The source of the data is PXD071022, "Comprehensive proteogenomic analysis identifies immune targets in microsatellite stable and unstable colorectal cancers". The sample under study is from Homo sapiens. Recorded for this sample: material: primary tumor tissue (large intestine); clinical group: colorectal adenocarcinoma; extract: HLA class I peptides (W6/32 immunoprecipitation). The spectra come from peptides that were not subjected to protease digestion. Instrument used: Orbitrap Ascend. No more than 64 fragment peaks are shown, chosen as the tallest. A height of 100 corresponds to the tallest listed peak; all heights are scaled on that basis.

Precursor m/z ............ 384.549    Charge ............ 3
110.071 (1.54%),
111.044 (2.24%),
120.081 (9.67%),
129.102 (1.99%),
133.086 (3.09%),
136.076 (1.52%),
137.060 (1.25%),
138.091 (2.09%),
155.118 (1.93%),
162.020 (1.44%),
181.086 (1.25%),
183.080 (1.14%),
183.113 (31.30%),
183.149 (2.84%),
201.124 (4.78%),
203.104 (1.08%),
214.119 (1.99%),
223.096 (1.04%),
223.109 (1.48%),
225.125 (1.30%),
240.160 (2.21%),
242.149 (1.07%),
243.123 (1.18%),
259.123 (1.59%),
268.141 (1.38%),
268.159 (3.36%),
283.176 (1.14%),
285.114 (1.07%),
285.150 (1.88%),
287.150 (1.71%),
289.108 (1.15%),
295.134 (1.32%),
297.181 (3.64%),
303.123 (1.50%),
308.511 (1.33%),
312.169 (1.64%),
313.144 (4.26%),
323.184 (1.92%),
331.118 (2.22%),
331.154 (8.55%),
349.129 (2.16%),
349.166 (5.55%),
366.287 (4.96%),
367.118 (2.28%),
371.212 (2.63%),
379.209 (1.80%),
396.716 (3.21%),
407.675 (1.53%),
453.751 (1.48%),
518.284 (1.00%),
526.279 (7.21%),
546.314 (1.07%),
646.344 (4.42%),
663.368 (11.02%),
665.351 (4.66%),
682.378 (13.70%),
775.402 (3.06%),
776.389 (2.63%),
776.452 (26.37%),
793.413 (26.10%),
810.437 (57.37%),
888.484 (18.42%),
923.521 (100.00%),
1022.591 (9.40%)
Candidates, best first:
1) EVLQRFRGF (confidence 0.99)
PTMs: none; Chemical formula: C53H82N16O13; Share of listed intensity explained: 56%; Bond coverage: 7 of 8; From protein: Xaa-Pro dipeptidase (PEPD, P12955); Protein's organism: Homo sapiens; Neutral mass: 1150.625 Da; Stretches of unproven order: G8-F9
Labelled peaks: 223.109 y2+, 379.209 y3+, 526.279 y4+, 682.378 y5+, 810.437 y6+, 923.521 y7+, 308.511 y7+++, 1022.591 y8+, 665.351 y5-NH3+, 793.413 y6-NH3+, 453.751 y7-NH3++, 201.124 a2+, 242.149 LQ internal, 120.081 immonium F